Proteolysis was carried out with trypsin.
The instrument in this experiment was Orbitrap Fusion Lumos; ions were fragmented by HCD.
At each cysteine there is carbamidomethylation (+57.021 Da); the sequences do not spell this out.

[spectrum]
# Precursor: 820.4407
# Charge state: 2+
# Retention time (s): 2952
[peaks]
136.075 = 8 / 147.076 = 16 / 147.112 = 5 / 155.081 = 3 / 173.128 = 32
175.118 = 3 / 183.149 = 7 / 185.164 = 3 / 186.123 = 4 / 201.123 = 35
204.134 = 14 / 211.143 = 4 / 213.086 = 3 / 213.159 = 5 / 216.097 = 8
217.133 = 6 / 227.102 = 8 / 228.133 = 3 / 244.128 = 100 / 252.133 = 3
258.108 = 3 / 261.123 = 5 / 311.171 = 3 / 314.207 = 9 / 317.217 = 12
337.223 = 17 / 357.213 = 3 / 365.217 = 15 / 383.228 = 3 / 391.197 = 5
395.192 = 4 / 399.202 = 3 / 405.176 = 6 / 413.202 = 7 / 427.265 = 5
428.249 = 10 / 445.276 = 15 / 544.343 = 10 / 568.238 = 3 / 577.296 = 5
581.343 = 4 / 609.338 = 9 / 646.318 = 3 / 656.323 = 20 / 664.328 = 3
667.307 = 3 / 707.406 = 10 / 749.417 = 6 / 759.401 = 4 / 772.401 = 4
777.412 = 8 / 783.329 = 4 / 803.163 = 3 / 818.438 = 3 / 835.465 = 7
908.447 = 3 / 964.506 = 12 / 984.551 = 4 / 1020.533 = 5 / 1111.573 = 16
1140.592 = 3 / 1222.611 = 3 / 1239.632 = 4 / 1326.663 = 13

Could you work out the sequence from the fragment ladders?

For precursor m/z 820.4407 and charge 2+: neutral mass 1638.867 Da.

With water plus a proton (19.018) as the starting point, the y ladder from the C-terminus reads:
y1 147.112: +128.094 = K
y2 204.134: +57.022 = G
y3 317.217: +113.083 = L/I
y4 445.276: +128.059 = Q
y5 544.343: +99.067 = V
y6 707.406: +163.063 = Y
y7 835.465: +128.059 = Q
y8 964.506: +129.041 = E
y9 1111.573: +147.067 = F
y10 1239.632: +128.059 = Q
y11 1326.663: +87.031 = S
The last y ion falls 313.21 short of MH+, which corresponds to an open gap

Reading the b ions from the N-terminus, with a proton (1.007) as the start:
b2 201.123: +200.116 = a mass that would fit L/I + S, or T + V
b3 314.207: +113.084 = L/I

Partial sequence: (200.116 Da)LSQFEQYVQLGK. Any L could be I.

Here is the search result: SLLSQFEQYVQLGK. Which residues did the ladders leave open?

SL accounts for the 200.116 gap (calc. 200.116).
The peptide's calculated mass is 1638.862 Da.

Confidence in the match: almost certain, 99%
Ion assignments: imm Y (136.075) | y1 (147.112) | a2 (173.128) | y2-H2O (186.123) | b2 (201.123) | y2 (204.134) | b3 (314.207) | y3 (317.217) | b4-H2O (383.228) | int(QYV) (391.197) | int(QFE) (405.176) | y4-H2O (427.265) | y4-NH3 (428.249) | y4 (445.276) | y5 (544.343) | int(FEQY) (568.238) | y6 (707.406) | y7-NH3 (818.438) | y7 (835.465) | y8 (964.506) | y9 (1111.573) | y10-NH3 (1222.611) | y10 (1239.632) | y11 (1326.663)